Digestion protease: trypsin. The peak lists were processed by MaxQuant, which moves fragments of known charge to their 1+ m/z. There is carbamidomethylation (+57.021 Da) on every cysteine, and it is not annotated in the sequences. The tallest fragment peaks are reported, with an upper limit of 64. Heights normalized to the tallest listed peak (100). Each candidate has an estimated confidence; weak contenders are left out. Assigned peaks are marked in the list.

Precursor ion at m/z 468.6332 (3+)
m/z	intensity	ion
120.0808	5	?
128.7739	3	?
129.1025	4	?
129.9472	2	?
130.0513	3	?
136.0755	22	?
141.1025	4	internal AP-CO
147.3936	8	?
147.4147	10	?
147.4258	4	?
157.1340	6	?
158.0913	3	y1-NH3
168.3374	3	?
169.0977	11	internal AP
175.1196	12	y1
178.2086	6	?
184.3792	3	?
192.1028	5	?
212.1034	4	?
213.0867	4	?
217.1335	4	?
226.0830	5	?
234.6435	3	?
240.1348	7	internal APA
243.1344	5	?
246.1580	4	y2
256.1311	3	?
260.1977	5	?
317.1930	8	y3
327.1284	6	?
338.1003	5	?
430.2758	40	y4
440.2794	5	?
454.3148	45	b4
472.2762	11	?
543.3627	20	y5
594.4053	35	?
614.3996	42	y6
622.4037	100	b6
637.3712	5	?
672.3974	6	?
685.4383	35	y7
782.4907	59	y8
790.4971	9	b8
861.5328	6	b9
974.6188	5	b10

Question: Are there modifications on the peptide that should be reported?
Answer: None to report.

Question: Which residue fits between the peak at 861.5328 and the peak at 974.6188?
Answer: Measured gap 113.0860 versus residue mass 113.0841: a match to leucine or isoleucine (L/I).

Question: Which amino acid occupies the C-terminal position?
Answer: Residue: arginine (R).

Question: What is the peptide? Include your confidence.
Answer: RLLAPAPAALLAAR (0.99)